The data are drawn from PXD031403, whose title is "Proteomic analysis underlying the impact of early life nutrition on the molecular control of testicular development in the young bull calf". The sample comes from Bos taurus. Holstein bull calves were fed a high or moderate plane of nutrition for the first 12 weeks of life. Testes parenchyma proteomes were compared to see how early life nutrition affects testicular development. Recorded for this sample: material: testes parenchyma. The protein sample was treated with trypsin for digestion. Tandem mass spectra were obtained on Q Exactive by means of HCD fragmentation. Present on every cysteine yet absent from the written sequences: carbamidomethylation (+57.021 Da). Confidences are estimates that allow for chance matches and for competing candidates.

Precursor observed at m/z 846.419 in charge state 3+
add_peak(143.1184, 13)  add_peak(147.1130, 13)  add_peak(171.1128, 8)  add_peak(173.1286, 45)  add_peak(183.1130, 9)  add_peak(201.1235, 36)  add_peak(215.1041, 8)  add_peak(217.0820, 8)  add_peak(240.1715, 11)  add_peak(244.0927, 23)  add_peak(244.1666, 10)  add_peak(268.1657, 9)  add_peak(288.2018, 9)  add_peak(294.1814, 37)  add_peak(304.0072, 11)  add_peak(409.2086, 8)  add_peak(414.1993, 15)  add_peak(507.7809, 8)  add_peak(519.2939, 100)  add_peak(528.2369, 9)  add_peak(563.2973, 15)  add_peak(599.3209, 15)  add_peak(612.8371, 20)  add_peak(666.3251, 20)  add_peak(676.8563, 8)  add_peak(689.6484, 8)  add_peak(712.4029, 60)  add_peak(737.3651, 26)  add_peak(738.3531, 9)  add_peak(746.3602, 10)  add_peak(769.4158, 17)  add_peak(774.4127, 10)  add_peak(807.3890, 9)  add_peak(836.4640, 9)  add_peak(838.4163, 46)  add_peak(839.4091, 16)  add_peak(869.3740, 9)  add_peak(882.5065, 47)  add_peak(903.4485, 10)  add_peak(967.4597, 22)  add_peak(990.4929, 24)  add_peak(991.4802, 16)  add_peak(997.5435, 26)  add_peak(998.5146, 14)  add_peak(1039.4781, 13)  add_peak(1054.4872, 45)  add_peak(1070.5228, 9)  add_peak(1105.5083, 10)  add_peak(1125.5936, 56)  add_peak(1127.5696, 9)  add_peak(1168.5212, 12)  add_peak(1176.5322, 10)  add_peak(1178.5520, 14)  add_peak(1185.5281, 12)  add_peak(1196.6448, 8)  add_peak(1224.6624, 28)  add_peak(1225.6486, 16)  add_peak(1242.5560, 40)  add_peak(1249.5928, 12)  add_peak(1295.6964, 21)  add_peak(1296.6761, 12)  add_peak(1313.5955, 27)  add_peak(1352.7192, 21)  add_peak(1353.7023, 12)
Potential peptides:
1. DVDRIIGLDQVAGMSETAM(ox)PGAFK (prob. 0.99)
Mods: oxidation on M19; Calculated mass: 2536.2302 Da; Bond coverage: 19 of 23; Protein: Myosin-9 (MYH9, F1MQ37); Protein's organism: Bos taurus; Precursor neutral mass: 2536.235 Da; Order taken from the database: D1-V2, D3-I5, P20-G21
Matched peaks:
add_peak(143.1184, 13) [IG-CO internal]  add_peak(147.1130, 13) [y1]  add_peak(171.1128, 8) [IG internal]  add_peak(173.1286, 45) [unassigned]  add_peak(183.1130, 9) [y3++]  add_peak(201.1235, 36) [unassigned]  add_peak(215.1041, 8) [b2]  add_peak(217.0820, 8) [SE internal]  add_peak(240.1715, 11) [unassigned]  add_peak(244.0927, 23) [DQ internal]  add_peak(244.1666, 10) [unassigned]  add_peak(268.1657, 9) [unassigned]  add_peak(288.2018, 9) [unassigned]  add_peak(294.1814, 37) [y2]  add_peak(304.0072, 11) [unassigned]  add_peak(409.2086, 8) [unassigned]  add_peak(414.1993, 15) [GLDQ internal]  add_peak(507.7809, 8) [unassigned]  add_peak(519.2939, 100) [y5]  add_peak(528.2369, 9) [unassigned]  add_peak(563.2973, 15) [b10++]  add_peak(599.3209, 15) [b5]  add_peak(612.8371, 20) [b11++]  add_peak(666.3251, 20) [y6]  add_peak(676.8563, 8) [b13++]  add_peak(689.6484, 8) [unassigned]  add_peak(712.4029, 60) [b6]  add_peak(737.3651, 26) [y7]  add_peak(738.3531, 9) [unassigned]  add_peak(746.3602, 10) [unassigned]  add_peak(769.4158, 17) [b7]  add_peak(774.4127, 10) [y8-CH4SO]  add_peak(807.3890, 9) [unassigned]  add_peak(836.4640, 9) [unassigned]  add_peak(838.4163, 46) [y8]  add_peak(839.4091, 16) [unassigned]  add_peak(869.3740, 9) [unassigned]  add_peak(882.5065, 47) [b8]  add_peak(903.4485, 10) [unassigned]  add_peak(967.4597, 22) [y9]  add_peak(990.4929, 24) [y10-CH4SO]  add_peak(991.4802, 16) [unassigned]  add_peak(997.5435, 26) [b9]  add_peak(998.5146, 14) [unassigned]  add_peak(1039.4781, 13) [unassigned]  add_peak(1054.4872, 45) [y10]  add_peak(1070.5228, 9) [unassigned]  add_peak(1105.5083, 10) [unassigned]  add_peak(1125.5936, 56) [b10]  add_peak(1127.5696, 9) [unassigned]  add_peak(1168.5212, 12) [y11-NH3]  add_peak(1176.5322, 10) [unassigned]  add_peak(1178.5520, 14) [y12-CH4SO]  add_peak(1185.5281, 12) [y11]  add_peak(1196.6448, 8) [unassigned]  add_peak(1224.6624, 28) [b11]  add_peak(1225.6486, 16) [unassigned]  add_peak(1242.5560, 40) [y12]  add_peak(1249.5928, 12) [y13-CH4SO]  add_peak(1295.6964, 21) [b12]  add_peak(1296.6761, 12) [unassigned]  add_peak(1313.5955, 27) [y13]  add_peak(1352.7192, 21) [b13]  add_peak(1353.7023, 12) [unassigned]